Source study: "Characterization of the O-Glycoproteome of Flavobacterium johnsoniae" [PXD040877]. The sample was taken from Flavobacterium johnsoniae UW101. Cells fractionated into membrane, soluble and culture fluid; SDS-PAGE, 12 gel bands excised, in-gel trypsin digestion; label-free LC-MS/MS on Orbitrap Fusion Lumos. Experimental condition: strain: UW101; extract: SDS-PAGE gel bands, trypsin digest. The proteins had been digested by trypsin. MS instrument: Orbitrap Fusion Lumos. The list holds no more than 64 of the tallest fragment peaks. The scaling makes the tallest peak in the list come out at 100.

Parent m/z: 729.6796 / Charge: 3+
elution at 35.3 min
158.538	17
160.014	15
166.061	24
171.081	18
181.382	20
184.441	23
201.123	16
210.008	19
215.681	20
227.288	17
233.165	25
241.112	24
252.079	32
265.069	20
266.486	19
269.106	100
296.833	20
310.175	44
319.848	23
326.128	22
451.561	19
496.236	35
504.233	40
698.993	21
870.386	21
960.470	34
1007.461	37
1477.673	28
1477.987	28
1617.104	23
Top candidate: MHGAVTLGDGGALHDVTNMYK (prob. 0.90)
Monoisotopic mass: 2186.0249 Da; Error: -3.6 ppm; Bond coverage: 6 of 20; Order not shown by the fragments: M1-H2, A4-V5, T6-L7, G8-L13, H14-M19, Y20-K21
What each peak is: 201.12 int(VT), 241.11 a2, 269.11 b2, 310.18 y2, 326.13 b3, 496.24 b5, 504.23 y8^2, 1007.46 y8, 1477.67 y14